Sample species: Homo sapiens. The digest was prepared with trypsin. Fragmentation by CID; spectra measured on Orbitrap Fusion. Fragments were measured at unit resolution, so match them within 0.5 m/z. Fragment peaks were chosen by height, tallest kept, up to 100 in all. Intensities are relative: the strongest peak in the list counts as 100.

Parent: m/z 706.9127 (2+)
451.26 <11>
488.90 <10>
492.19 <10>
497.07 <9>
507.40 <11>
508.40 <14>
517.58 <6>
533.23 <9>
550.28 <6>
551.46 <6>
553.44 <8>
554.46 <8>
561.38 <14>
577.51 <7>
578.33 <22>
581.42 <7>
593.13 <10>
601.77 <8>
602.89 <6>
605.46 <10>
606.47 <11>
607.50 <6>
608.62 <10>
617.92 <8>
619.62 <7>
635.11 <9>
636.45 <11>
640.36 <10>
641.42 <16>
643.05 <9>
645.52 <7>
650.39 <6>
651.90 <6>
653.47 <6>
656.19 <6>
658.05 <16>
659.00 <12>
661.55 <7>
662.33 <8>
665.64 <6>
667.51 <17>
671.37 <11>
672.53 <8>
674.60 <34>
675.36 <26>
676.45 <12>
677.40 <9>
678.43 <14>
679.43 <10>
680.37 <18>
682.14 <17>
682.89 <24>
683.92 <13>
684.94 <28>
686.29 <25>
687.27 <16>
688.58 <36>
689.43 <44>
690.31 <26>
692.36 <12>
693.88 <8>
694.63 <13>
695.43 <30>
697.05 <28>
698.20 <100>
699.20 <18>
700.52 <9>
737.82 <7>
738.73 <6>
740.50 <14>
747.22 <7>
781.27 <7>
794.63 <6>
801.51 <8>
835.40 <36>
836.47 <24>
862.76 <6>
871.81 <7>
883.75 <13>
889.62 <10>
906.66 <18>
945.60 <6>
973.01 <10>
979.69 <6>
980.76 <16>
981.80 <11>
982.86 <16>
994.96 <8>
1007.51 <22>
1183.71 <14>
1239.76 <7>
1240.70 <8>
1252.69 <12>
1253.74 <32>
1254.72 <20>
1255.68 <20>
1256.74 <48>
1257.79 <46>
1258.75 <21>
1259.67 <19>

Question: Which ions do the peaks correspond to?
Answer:
451.26  y1 +K[TMTpro]
508.40  y2 +G
835.40  y5 +PTE
1007.51  y7 +TA
507.40  b2 +[TMTpro]-TT
578.33  b3 +A
550.28  a3
698.20  precursor-H2O++
836.47  y5 isotope

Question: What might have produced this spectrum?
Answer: [TMTpro]-TTAPTEGK[TMTpro] (0.98)

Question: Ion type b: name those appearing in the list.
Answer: b2 and b3.

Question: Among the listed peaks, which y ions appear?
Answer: y1, y2, y5 and y7.

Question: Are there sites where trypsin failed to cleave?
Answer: No site was missed.